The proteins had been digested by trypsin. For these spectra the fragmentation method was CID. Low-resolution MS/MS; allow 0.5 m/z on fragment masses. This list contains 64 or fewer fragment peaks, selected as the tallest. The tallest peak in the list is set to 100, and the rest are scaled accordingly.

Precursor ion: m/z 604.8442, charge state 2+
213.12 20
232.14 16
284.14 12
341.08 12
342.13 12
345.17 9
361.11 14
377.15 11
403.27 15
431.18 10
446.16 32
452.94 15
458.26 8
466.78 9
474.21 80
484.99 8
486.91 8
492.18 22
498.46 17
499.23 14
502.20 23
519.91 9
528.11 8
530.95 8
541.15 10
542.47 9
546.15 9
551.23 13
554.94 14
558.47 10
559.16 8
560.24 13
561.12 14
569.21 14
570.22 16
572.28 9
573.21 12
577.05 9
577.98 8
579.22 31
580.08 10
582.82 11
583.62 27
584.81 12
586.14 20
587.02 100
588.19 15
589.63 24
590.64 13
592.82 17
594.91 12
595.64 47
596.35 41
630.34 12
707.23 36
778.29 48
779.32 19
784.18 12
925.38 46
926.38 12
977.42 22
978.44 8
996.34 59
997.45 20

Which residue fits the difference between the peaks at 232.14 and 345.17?
Taking the difference yields 113.03, in agreement with leucine or isoleucine (L/I), residue mass 113.08.

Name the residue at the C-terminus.
It is arginine (R).

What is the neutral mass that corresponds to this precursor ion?
1207.674 Da, found by subtracting 1.00728 from the m/z and multiplying the difference by 2.

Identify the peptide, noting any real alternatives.
VLAFAQSFIGR, probability 0.99

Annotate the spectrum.
213.12 (b2), 232.14 (y2), 284.14 (b3), 345.17 (y3), 431.18 (b4), 474.21 (y4-H2O), 492.18 (y4), 502.20 (b5), 579.22 (y5), 580.08 (y5 isotope), 595.64 (p-H2O++), 630.34 (b6), 707.23 (y6), 778.29 (y7), 779.32 (y7 isotope), 925.38 (y8), 926.38 (y8 isotope), 977.42 (b9), 996.34 (y9), 997.45 (y9 isotope)